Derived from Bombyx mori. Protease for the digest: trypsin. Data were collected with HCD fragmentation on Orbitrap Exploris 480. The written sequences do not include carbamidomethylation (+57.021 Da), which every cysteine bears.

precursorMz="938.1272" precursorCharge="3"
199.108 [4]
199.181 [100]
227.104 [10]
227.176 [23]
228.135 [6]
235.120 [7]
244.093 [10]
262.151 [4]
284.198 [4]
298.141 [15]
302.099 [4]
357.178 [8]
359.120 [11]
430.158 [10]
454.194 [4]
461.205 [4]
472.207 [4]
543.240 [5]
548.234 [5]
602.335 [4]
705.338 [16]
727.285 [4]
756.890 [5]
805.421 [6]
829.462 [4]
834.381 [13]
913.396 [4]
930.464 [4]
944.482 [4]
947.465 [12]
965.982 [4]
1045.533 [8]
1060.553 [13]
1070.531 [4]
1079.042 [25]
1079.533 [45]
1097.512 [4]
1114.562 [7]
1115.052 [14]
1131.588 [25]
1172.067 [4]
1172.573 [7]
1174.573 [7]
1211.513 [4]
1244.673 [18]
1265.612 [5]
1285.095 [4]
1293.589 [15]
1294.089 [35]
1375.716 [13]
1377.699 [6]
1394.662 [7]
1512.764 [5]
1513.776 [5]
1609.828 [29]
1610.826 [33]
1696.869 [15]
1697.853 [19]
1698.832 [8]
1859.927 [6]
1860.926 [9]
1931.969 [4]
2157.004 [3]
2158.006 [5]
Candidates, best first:
#1 IIGGEDAPEAYSPHMIALIEGYYFR - 99%
Chemical formula: C130H190N30O38S
Calculated mass: 2811.3578 Da
Error: +0.7 ppm
Cleavages seen: 17 of 24
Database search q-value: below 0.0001
Measured neutral mass: 2811.360 Da
Residues the ladder does not order: G4-E5, P8-E9, G21-R25
Ions assigned: 705.338 = y5, 834.381 = y6 +E, 947.465 = y7 +I, 1060.553 = y8 +L, 1131.588 = y9 +A, 1244.673 = y10 +I, 1375.716 = y11 +M, 1512.764 = y12 +H, 756.890 = y12^2, 1609.828 = y13 +P, 805.421 = y13^2, 1696.869 = y14 +S, 1859.927 = y15 +Y, 930.464 = y15^2, 965.982 = y16^2 +A, 1079.042 = y18^2 +PE, 1114.562 = y19^2 +A, 1172.067 = y20^2 +D, 227.176 = b2 +II, 284.198 = b3 +G, 1070.531 = y18-NH3^2, 1285.095 = y23-NH3^2, 1045.533 = b20-H2O^2, 199.181 = a2, 199.108 = internal-PE-CO, 227.104 = internal-PE, 228.135 = internal-IGG, 235.120 = internal-PH, 244.093 = internal-GGE, 298.141 = internal-APE, 302.099 = internal-GED, 357.178 = internal-IGGE, 359.120 = internal-GGED, 461.205 = internal-PEAY, 548.234 = internal-PEAYS, 1172.573 = y20^2 isotope, 1513.776 = y12 isotope, 1610.826 = y13 isotope, 1860.926 = y15 isotope